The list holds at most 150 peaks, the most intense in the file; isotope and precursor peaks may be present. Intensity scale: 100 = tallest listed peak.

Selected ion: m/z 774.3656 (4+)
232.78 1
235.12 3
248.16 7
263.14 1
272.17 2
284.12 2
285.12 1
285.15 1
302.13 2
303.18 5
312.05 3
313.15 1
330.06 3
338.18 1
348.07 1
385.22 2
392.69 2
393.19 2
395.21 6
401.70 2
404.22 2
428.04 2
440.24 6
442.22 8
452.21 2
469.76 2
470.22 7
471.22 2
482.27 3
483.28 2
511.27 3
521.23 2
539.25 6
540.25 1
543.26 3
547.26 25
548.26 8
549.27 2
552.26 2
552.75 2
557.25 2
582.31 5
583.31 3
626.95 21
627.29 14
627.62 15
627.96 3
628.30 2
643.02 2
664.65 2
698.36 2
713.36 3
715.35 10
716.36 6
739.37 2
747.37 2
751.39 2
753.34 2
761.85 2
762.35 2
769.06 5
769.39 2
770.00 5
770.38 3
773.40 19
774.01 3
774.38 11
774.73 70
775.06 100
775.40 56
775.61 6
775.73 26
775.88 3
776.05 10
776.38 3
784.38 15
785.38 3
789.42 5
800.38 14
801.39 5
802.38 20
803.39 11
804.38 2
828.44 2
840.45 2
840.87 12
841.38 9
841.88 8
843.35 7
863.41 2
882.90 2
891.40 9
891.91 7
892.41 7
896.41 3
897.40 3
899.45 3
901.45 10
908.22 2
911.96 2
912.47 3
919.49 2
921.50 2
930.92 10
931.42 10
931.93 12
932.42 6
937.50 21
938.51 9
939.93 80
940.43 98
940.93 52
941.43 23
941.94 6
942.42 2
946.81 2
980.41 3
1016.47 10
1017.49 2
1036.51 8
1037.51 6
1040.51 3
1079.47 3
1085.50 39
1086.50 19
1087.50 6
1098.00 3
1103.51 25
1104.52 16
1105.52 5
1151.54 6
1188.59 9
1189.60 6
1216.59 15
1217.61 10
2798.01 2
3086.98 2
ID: [Formyl]-QRAYPASVDSIPTSANQEDHVSMAAHGAR
P(correct): 0.90
Chemical formula: C128H200N42O46S; Calculated mass: 3093.4323 Da; Cleavages seen: 20 of 28; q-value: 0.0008; Protein match: Histidine ammonia-lyase (hutH, B8H2S1); Residues: 401-429; Measured neutral mass: 3093.433 Da; Stretches of unproven order: Q1-Y4, P5-A6, S14-A15, Q17-E18, G27-R29
Peak identities: internal SVD-H2O 284.12 | internal SVD 302.13 | y3 303.18 | b7-H2O^2 392.69 | b7-H2O^2 iso1 393.19 | b7^2 401.70 | y4 440.24 | b8-H2O^2 442.22 | y13^3 470.22 | internal PTSAN 471.22 | y5 511.27 | b10-H2O^2 543.26 | b4 547.26 | b4 iso1 548.26 | b10^2 552.26 | y6 582.31 | y6 iso1 583.31 | y18^3 626.95 | y18^3 iso1 627.29 | y18^3 iso2 627.62 | y18^3 iso3 627.96 | y19^3 664.65 | y7 713.36 | b6 715.35 | y14-NH3^2 753.34 | y14^2 761.85 | y14^2 iso1 762.35 | b7-H2O 784.38 | b7-H2O iso1 785.38 | y8 800.38 | y8 iso1 801.39 | b7 802.38 | b7 iso1 803.39 | y16^2 840.87 | y17-NH3^2 882.90 | y17^2 891.40 | y17^2 iso1 891.91 | y17^2 iso2 892.41 | y9 899.45 | b8 901.45 | y18-H2O^2 930.92 | y18-H2O^2 iso1 931.42 | y18-H2O^2 iso2 931.93 | y18-H2O^2 iso3 932.42 | y18^2 939.93 | y18^2 iso1 940.43 | y18^2 iso2 940.93 | y18^2 iso3 941.43 | b9 1016.47 | y10 1036.51 | y10 iso1 1037.51 | b10-H2O 1085.50 | b10-H2O iso1 1086.50 | b10-H2O iso2 1087.50 | b10 1103.51 | b10 iso1 1104.52 | b10 iso2 1105.52 | y11 1151.54 | b11 1216.59

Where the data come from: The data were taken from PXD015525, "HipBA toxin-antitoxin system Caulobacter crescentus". The sample derives from Caulobacter vibrioides NA1000. Sample conditions: strain: NA1000; material: cells; genotype: wild type; time: exponential phase; medium: PYE; extract: SCX fraction, IMAC phosphopeptide enrichment. The protease used was trypsin. Note that the data were acquired on Q Exactive with HCD fragmentation.